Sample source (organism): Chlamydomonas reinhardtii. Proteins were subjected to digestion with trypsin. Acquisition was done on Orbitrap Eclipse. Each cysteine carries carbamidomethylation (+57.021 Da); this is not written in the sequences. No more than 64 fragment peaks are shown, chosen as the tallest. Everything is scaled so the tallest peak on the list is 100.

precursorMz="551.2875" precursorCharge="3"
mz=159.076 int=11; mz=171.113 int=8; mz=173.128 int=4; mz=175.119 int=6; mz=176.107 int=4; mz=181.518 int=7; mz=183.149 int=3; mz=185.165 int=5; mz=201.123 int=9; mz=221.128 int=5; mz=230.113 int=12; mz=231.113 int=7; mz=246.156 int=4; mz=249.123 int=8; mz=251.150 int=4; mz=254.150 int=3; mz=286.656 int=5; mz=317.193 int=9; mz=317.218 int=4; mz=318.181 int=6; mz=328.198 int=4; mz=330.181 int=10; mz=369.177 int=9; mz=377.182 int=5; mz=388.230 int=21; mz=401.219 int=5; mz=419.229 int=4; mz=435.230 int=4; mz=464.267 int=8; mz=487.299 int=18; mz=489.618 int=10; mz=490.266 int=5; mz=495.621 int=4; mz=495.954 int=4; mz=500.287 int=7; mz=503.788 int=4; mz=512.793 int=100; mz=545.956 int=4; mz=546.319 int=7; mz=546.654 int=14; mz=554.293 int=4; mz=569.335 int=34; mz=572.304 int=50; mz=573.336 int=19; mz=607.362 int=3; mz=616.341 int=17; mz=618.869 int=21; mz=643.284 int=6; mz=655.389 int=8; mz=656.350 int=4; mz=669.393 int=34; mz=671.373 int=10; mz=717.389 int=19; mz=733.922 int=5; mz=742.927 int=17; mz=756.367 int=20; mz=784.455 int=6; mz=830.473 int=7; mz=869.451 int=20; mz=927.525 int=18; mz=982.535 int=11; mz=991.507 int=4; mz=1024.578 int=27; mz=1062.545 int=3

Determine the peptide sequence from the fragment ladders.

A precursor at m/z 551.2875 with charge 3+ means a neutral mass of 1650.841 Da.

y ladder as read from the C-terminus, with water plus a proton (19.018) as the base:
y1 175.119: +156.101 = R
y2 246.156: +71.037 = A
y3 317.193: +71.037 = A
y4 388.230: +71.037 = A
y5 487.299: +99.069 = V
y6 616.341: +129.042 = E
y7 717.389: +101.048 = T
y8 830.473: +113.084 = L/I
End of the y ladder to MH+: 821.37 = an unresolved gap

Reading the b ions from the N-terminus, with a proton (1.007) as the start:
b2 159.076: +158.069 = maybe A + S, or G + T; order not shown
b3 230.113: +71.037 = A
b4 377.182: +147.069 = F
b5 490.266: +113.084 = L/I

Joining the ladders at b 490.266 and y 830.473: 332.12 = an unresolved gap

From these steps alone: [gap 158.069]AFL[gap 332.12]LTEVAAAR. L = Leu or Ile.

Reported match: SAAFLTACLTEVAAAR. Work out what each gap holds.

The gap of 158.069 is SA, calculated 158.069.
The gap of 332.12 is TAC(cam), calculated 332.115.
Whole peptide: calculated 1650.840 Da, measured 1650.841.

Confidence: secure
Identified fragments: y(1) = 175.119 | y(2) = 246.156 | y(3) = 317.193 | y(4) = 388.230 | y(5) = 487.299 | y(6) = 616.341 | y(7) = 717.389 | y(8) = 830.473 | b(2) = 159.076 | b(3) = 230.113 | b(4) = 377.182 | b(5) = 490.266
Probable second peptide in the scan: HYGLDGILLVPGVDGK (3+), giving y(6) = 572.304 | b(6) = 643.284 | y(7) = 671.373 | b(7) = 756.367 | y(8) = 784.455 | b(8) = 869.451 | b(9) = 982.535